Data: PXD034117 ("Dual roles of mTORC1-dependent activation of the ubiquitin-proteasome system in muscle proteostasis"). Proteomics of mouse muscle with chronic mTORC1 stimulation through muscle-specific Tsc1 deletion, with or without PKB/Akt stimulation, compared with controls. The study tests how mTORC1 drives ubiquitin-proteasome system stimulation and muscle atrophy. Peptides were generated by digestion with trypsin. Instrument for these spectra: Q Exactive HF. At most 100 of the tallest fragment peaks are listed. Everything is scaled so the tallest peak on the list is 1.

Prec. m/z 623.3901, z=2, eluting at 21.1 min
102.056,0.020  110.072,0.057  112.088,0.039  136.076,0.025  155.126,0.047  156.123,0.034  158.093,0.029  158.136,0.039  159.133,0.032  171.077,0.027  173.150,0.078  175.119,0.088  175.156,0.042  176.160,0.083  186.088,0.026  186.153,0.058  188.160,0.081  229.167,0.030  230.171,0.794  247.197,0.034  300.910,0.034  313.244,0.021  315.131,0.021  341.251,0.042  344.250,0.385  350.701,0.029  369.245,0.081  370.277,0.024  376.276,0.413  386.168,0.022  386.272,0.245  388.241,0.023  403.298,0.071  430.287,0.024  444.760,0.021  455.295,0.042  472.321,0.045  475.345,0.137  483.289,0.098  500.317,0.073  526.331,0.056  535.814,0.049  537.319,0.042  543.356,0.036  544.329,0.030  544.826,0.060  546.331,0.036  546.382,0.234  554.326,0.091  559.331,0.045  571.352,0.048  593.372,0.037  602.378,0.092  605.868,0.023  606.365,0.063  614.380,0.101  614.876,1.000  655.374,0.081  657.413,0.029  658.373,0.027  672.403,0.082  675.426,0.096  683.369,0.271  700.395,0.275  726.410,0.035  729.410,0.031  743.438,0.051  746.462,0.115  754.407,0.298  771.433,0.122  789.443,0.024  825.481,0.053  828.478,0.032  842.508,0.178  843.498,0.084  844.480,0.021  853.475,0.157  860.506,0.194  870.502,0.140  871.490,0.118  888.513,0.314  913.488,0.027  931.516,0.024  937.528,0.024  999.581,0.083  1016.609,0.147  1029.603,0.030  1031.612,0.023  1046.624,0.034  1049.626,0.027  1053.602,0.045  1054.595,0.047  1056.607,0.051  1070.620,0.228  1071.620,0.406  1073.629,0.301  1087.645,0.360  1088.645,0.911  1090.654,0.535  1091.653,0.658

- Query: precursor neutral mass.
  Applying (m/z − 1.00728) × 2 yields 1244.766 Da.

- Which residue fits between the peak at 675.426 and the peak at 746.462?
  Subtraction gives 71.036, which matches the residue mass of alanine (A) (71.037).

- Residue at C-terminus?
  Lysine [K].

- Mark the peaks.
  imm(E) = 102.056, imm(R-NH3) = 112.088, intact tag = 230.171, NAE internal = 315.131, b4++ = 350.701, y1 = 376.276, NAEA internal = 386.168, b1 = 386.272, a2 = 472.321, y2 = 475.345, b2-NH3 = 483.289, b2 = 500.317, a3 = 543.356, y3 = 546.382, b3-NH3 = 554.326, b3 = 571.352, precursor-H2O++ = 614.380, precursor-NH3++ = 614.876, y4-H2O = 657.413, a4 = 672.403, y4 = 675.426, b4-NH3 = 683.369, b4 = 700.395, a5 = 743.438, y5 = 746.462, b5-NH3 = 754.407, b5 = 771.433, a6 = 842.508, b6-NH3 = 853.475, y6 = 860.506, b6 = 870.502

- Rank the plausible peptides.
  [TMT6plex]-RNAEAVK[TMT6plex]
Assignment confidence: confident